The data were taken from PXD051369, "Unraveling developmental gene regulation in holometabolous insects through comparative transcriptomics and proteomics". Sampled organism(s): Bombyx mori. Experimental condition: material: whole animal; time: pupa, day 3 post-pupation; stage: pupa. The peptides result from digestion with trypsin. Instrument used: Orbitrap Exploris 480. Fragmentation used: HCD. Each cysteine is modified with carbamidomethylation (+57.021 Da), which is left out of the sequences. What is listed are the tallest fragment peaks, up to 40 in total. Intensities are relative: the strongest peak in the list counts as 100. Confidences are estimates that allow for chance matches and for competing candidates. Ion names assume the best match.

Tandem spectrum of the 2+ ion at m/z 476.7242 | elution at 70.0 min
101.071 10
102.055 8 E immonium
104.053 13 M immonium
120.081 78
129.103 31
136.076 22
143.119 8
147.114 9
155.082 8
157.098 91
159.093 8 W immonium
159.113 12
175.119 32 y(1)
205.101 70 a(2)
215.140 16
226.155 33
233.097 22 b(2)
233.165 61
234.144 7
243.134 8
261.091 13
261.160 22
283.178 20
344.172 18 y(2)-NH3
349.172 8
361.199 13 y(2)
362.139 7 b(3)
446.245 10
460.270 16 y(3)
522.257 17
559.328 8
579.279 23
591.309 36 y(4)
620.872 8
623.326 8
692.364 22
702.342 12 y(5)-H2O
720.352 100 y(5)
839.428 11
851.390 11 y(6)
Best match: TMEMVWR - 0.99
Chemical formula: C41H65N11O11S2
Calculated mass: 951.4306 Da
Mass error: +3.4 ppm
Intensity explained: 39%
Cleavages seen: 6 of 6
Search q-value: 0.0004
Neutral mass: 951.434 Da
Order taken from the database: none